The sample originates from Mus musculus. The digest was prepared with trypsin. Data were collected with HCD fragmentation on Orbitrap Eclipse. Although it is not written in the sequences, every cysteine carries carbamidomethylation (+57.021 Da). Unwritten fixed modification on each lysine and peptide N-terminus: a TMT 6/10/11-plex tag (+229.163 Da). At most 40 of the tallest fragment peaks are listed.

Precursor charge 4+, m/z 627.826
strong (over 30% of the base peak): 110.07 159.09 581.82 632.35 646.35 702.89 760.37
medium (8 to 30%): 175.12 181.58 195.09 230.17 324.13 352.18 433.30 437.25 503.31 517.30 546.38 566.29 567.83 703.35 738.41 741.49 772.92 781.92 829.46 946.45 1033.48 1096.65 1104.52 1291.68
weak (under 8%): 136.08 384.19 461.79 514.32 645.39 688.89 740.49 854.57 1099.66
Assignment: YRLVGSQEELASWGHEYVR
Est. probability: 99%
Modified residues: only the fixed ones; Elemental formula: C110[13C]4H171N30[15N]O33; Calculated mass: 2507.2760 Da; Bonds covered: 11 of 18; From protein: 26S proteasome non-ATPase regulatory subunit 2 (Psmd2, Q8VDM4); Position in protein: 142-160; Measured neutral mass: 2507.275 Da; Residues whose order the peaks leave open: Y1-Q7, Y17-V18
Peak identities: 175.12 y_1, 437.25 y_3, 566.29 y_4, 703.35 y_5, 352.18 y_5^2, 760.37 y_6, 946.45 y_7, 1033.48 y_8, 1104.52 y_9, 517.30 b_7^2, 581.82 b_8^2, 1291.68 b_9, 646.35 b_9^2, 702.89 b_10^2, 738.41 b_11^2, 781.92 b_12^2, 645.39 b_3-NH3, 772.92 b_12-H2O^2, 195.09 int(GH), 324.13 int(GHE), 110.07 immonium H, 136.08 immonium Y, 159.09 immonium W, 230.17 intact tag